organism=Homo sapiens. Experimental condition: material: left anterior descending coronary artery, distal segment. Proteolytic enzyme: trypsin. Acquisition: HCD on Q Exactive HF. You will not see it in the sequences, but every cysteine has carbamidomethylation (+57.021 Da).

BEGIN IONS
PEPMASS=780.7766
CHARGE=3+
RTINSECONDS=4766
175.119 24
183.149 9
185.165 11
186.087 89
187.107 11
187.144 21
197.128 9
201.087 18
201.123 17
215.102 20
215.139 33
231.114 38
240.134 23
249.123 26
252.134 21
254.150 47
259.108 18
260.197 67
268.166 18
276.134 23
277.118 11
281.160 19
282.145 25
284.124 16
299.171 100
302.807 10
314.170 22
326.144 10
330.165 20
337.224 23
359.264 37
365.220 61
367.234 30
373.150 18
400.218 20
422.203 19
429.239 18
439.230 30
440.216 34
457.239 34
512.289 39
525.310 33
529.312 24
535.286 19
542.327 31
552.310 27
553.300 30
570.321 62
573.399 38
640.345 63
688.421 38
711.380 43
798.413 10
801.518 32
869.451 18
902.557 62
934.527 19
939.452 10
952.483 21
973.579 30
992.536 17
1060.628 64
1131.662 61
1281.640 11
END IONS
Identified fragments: 260.197 y2; 359.264 y3; 573.399 y5; 688.421 y6; 801.518 y7; 902.557 y8; 973.579 y9; 1060.628 y10; 1131.662 y11; 186.087 b2; 299.171 b3; 400.218 b4; 457.239 b5; 570.321 b6; 934.527 b10; 281.160 b3-H2O; 282.145 b3-NH3; 439.230 b5-H2O; 440.216 b5-NH3; 552.310 b6-H2O; 553.300 b6-NH3; 542.327 a6; 187.144 internal LT-CO; 197.128 internal LT-H2O; 215.139 internal LT; 252.134 internal PPG; 268.166 internal GLP; 276.134 internal FQ; 330.165 internal TLD; 365.220 internal GLPP; 512.289 internal PPGLF; 640.345 internal PPGLFQ
Peptide: NALTGLPPGLFQASATLDTLVLK
Confidence: high
PTMs: none | Calculated monoisotopic mass: 2339.3100 Da | Mass error: -0.9 ppm | Matched intensity: 66% | Backbone bonds with an ion: 15 of 22 | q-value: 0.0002 | Precursor neutral mass: 2339.308 Da | Order not fixed by the main ion series: N1-A2, P7-L10, F11-Q12, T19-L20, L22-K23